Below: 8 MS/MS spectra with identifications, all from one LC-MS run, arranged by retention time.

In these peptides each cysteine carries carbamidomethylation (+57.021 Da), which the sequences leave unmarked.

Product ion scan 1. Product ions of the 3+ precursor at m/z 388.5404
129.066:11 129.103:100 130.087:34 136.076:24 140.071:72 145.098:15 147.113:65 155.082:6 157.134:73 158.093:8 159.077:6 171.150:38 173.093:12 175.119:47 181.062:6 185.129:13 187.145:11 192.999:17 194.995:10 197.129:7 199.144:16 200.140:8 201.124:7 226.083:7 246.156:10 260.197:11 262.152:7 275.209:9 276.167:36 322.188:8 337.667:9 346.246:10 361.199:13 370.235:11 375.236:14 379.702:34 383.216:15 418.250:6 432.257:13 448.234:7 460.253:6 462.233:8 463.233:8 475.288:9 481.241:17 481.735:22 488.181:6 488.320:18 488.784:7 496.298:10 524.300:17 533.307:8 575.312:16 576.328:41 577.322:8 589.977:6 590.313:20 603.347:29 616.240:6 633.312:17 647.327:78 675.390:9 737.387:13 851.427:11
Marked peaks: {"y1": 147.11, "y2": 275.21, "y3": 346.25, "y4": 475.29, "y5": 590.31, "y6": 737.39, "y7": 851.43, "b2": 185.13, "y1-H2O": 129.10, "y1-NH3": 130.09, "y8-H2O++": 481.24, "y8-NH3++": 481.74, "a2": 157.13}
Candidate sequences:
1) ALQNFDEAKK - firm, 99%

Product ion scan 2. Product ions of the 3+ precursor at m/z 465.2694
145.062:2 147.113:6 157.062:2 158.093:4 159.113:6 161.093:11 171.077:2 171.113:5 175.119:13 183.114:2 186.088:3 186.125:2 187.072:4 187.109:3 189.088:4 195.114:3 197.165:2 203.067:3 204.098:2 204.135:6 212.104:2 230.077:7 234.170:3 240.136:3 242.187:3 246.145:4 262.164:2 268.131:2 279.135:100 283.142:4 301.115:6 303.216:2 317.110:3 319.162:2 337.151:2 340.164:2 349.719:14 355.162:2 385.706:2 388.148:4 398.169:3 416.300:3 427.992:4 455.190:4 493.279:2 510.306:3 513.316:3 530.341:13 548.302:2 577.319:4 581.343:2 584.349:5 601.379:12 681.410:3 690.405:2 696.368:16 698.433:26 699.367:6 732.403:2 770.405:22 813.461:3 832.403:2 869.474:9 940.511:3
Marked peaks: {"y1": 175.12, "y2": 303.22, "y3": 416.30, "y4": 530.34, "y5": 601.38, "y6": 698.43, "y6++": 349.72, "y7": 813.46, "y10++": 548.30, "b2": 242.19, "b5": 510.31, "b6": 581.34, "b7": 696.37, "y1-NH3": 158.09, "y4-NH3": 513.32, "y5-NH3": 584.35, "y6-NH3": 681.41, "b5-NH3": 493.28, "PNA internal": 283.14, "NAD internal": 301.12, "GPNA internal": 340.16, "ADPA internal": 355.16, "PNAD internal": 398.17}
Candidate sequences:
1) KLGPNADPANLKR - firm, 99%

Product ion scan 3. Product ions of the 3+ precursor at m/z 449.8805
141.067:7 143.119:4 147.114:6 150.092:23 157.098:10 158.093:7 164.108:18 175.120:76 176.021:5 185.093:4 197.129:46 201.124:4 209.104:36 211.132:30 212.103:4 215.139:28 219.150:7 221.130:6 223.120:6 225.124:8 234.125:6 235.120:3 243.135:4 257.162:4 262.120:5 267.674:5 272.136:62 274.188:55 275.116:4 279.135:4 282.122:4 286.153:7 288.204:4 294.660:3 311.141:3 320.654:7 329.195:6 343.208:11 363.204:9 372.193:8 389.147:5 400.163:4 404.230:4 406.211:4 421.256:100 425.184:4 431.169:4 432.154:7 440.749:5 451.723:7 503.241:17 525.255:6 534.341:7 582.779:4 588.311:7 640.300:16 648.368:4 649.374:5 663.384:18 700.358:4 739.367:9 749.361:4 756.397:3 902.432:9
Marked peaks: {"y1": 175.12, "y3": 343.21, "y4": 503.24, "y5": 640.30, "y5++": 320.65, "y6": 739.37, "y7": 902.43, "y7++": 451.72, "y8++": 525.26, "b2": 185.09, "y1-NH3": 158.09, "a2": 157.10, "NFY internal": 425.18}
Candidate sequences:
1) SPNFYVHCPAR - firm, 99%

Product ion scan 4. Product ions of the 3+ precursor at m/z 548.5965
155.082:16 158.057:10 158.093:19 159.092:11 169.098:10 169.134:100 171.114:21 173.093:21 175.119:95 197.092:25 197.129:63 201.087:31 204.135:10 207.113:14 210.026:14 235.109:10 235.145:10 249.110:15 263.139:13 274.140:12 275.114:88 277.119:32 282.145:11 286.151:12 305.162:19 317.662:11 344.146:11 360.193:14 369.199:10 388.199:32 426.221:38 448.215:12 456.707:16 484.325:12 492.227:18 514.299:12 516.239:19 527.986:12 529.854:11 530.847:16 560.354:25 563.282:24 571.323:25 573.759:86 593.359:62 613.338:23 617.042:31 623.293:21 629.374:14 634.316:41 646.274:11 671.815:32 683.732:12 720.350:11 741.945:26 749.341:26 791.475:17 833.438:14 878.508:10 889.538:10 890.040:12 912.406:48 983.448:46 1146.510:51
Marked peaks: {"y1": 175.12, "y3": 369.20, "y4": 426.22, "y5": 563.28, "y5++": 282.15, "y6": 634.32, "y6++": 317.66, "y7": 749.34, "y8": 912.41, "y8++": 456.71, "y9": 983.45, "y9++": 492.23, "y10": 1146.51, "y10++": 573.76, "y11++": 623.29, "y12++": 671.82, "y12+++": 448.22, "b2": 171.11, "y1-NH3": 158.09, "PVY internal": 360.19}
Candidate sequences:
1) LGMPVYAYDAHGHGR - firm, 99%

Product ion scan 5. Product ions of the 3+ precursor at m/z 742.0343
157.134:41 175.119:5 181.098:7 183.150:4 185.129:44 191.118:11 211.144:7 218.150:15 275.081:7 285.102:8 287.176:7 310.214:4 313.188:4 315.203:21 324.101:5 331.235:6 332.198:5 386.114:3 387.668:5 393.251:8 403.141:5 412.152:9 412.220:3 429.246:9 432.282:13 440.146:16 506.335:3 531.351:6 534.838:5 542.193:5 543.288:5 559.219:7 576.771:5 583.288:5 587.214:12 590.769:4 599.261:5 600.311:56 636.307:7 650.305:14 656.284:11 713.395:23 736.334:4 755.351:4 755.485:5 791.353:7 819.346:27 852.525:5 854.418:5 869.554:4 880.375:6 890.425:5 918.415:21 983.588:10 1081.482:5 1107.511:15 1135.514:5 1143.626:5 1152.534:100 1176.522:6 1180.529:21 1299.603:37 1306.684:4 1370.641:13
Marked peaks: {"y2": 218.15, "y3": 331.24, "y4": 432.28, "y5": 531.35, "y8": 869.55, "y9": 983.59, "y10": 1143.63, "y11": 1306.68, "b2": 285.10, "b5": 599.26, "b6": 656.28, "b7": 819.35, "b8": 918.42, "b9": 1081.48, "y8-NH3": 852.53, "b7-CH4SO": 755.35, "b8-CH4SO": 854.42, "a7": 791.35, "a8": 890.43}
Candidate sequences:
1) M(ox)HSINGYVYCNQPLVTIAK - firm, 99%

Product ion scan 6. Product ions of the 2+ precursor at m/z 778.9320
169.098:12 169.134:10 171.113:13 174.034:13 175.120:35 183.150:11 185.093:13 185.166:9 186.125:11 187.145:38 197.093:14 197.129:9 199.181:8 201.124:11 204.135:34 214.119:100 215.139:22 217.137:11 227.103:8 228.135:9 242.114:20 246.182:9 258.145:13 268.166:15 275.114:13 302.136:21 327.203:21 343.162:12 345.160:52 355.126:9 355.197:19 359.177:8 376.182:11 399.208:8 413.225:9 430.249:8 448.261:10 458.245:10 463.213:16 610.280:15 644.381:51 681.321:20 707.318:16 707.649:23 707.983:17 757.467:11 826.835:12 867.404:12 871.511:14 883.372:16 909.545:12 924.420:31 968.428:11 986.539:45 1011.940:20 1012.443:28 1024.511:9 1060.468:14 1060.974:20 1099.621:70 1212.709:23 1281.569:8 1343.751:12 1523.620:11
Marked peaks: {"y2": 246.18, "y4": 448.26, "y6": 644.38, "y7": 757.47, "y8": 871.51, "y9": 986.54, "y10": 1099.62, "y11": 1212.71, "y12": 1343.75, "b2": 214.12, "b3": 345.16, "b4": 458.25, "y4-H2O": 430.25, "b2-NH3": 197.09, "a2": 186.13, "PVA internal": 268.17, "LDN internal": 343.16, "NMI internal": 359.18, "PVAM internal": 399.21}
Candidate sequences:
1) VNMILDNLPVAMVK - firm, 99%

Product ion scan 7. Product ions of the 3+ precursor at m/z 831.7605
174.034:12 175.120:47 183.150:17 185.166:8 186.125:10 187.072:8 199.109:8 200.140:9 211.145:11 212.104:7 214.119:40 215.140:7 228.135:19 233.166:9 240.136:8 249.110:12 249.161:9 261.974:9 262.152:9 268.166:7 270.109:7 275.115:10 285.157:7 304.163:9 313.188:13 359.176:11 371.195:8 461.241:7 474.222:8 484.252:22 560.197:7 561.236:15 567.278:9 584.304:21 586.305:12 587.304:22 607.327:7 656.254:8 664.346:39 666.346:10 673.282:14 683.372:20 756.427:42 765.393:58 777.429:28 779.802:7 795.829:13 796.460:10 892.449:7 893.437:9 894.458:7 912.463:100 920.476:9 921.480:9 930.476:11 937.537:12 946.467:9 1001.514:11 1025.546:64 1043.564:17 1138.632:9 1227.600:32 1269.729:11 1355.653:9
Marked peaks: {"y1": 175.12, "y2": 262.15, "y5": 607.33, "y5++": 304.16, "y6": 664.35, "y7": 765.39, "y8": 912.46, "y9": 1025.55, "y10": 1138.63, "b2": 214.12, "b3": 313.19, "b6": 584.30, "b7": 683.37, "b8": 796.46, "b13": 1355.65, "y8-H2O": 894.46, "b6-NH3": 567.28, "b7-NH3": 666.35, "a2": 186.13, "NL-CO internal": 200.14, "IT internal": 215.14, "NL internal": 228.14, "NVA internal": 285.16, "VAEA internal": 371.20}
Candidate sequences:
1) VNVAEAVITDDNNLLFTGTLMSR - firm, 99%

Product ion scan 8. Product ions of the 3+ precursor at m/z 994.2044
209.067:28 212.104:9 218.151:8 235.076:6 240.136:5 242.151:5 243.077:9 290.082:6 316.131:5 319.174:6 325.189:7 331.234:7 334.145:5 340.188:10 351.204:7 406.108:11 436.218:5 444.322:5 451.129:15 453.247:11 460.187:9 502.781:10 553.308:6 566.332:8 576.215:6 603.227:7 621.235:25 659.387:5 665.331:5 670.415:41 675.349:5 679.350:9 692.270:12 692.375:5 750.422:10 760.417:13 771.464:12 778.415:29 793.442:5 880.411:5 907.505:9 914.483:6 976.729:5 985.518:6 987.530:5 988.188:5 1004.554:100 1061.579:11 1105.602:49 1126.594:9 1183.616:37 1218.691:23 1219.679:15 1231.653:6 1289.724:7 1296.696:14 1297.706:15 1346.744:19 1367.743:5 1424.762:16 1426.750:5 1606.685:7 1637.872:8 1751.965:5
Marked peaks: {"y3": 319.17, "y6": 659.39, "y8": 907.51, "y9": 1004.55, "y9++": 502.78, "y10": 1105.60, "y10++": 553.31, "y11": 1218.69, "y12": 1289.72, "y13": 1346.74, "y16": 1637.87, "b6": 679.35, "b7": 778.42, "y9-NH3": 987.53, "y24-H2O++": 1297.71, "b4-H2O": 351.20, "a7": 750.42, "PN internal": 212.10, "LQ internal": 242.15, "PNL internal": 325.19, "PNLQ internal": 453.25, "PNLQL internal": 566.33}
Candidate sequences:
1) LGPTYFVPNLQLGSFGAITPFTNLLSGR - good, 90%

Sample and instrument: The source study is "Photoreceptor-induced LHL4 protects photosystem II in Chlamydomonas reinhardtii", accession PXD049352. The sample under study is from Chlamydomonas reinhardtii. The study examines how the LHC-like protein LHL4, induced by UV-B and blue light photoreceptor signalling in Chlamydomonas reinhardtii, protects photosystem II under light stress. Crosslinking mass spectrometry was applied to LHL4-containing blue native gel bands from thylakoids to map its interaction with monomeric photosystem II core complexes. Mildly lysed cells crosslinked with DMTMM, thylakoids purified and separated by BN-PAGE; LHL4 bands excised, re-crosslinked, in-gel digested; 180 min LC gradient, Orbitrap Exploris 480, stepped HCD, charge 3-8. Protease: trypsin. The measurements were made on Orbitrap Exploris 480.